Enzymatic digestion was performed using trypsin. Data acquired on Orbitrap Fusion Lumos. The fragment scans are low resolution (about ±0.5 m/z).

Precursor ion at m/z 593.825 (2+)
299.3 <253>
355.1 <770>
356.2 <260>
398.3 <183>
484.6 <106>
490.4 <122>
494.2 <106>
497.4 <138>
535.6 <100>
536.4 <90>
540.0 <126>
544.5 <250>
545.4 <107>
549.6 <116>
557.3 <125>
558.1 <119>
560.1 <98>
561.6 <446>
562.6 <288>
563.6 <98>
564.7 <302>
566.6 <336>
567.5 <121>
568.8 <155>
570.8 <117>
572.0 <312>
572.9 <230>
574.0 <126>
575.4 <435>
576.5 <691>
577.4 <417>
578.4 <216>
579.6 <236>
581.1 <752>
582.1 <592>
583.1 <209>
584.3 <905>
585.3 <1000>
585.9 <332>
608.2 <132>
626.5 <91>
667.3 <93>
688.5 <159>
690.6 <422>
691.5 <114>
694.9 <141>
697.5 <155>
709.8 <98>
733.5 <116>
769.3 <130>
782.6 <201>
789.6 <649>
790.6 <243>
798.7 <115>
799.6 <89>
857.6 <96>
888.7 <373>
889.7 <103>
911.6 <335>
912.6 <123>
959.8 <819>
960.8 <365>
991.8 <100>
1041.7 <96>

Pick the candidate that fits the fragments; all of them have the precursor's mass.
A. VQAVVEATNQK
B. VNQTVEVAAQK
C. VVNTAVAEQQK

It's A: VQAVVEATNQK. b and y ions matched in the spectrum: 14 for A, 2 for B and 3 for C.

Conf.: near certain
Matched peaks: 490.4 y4 | 561.6 y5 | 690.6 y6 | 789.6 y7 | 888.7 y8 | 959.8 y9 | 299.3 b3 | 398.3 b4 | 497.4 b5 | 626.5 b6 | 697.5 b7 | 798.7 b8 | 544.5 y10++ or y5-NH3 | 585.3 precursor-H2O++ | 691.5 y6 iso1 | 790.6 y7 iso1 | 889.7 y8 iso1 | 960.8 y9 iso1